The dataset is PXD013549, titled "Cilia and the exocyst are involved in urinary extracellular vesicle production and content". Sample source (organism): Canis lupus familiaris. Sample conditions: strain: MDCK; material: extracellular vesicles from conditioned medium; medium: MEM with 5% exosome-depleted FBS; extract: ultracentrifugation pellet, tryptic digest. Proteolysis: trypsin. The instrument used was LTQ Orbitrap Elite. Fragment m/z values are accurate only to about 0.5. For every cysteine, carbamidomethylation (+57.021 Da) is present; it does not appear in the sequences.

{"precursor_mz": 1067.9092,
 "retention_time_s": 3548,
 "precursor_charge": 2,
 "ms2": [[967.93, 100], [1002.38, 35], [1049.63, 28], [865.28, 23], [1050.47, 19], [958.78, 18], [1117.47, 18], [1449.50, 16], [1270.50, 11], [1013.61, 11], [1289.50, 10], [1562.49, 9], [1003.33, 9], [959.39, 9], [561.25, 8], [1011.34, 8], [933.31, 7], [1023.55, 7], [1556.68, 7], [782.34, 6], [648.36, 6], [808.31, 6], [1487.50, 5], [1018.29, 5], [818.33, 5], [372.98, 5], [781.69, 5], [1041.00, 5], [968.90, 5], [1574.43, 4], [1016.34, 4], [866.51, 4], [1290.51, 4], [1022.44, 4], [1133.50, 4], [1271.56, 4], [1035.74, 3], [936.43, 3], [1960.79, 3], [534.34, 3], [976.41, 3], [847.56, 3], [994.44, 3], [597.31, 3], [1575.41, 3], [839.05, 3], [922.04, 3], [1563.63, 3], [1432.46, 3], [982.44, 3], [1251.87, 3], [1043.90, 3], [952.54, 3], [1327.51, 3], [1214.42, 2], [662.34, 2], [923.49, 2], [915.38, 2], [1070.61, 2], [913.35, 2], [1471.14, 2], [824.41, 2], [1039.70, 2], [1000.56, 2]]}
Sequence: LSPCDLCGDDHGCSPCER
Estimated confidence: 99%
Modifications: only the fixed ones; Monoisotopic mass: 2133.7972 Da; Intensity explained: 64%; Backbone bonds with an ion: 12 of 17; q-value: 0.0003; Organism: Canis lupus; Precursor neutral mass: 2133.804 Da
Ion assignments: 561.25 [y4], 648.36 [y5], 808.31 [y6], 865.28 [y7], 1002.38 [y8], 1117.47 [y9], 1289.50 [y11], 1449.50 [y12], 1562.49 [y13], 967.93 [y16(2+)], 1011.34 [y17(2+)], 1018.29 [b9], 1133.50 [b10], 1270.50 [b11], 1327.51 [b12], 1487.50 [b13], 1574.43 [b14], 1960.79 [b17], 1214.42 [y10-H2O], 1432.46 [y12-NH3], 958.78 [y16-H2O(2+)], 1556.68 [b14-H2O], 818.33 [a7], 1003.33 [y8 13C], 1290.51 [y11 13C], 1563.63 [y13 13C], 1575.41 [b14 13C]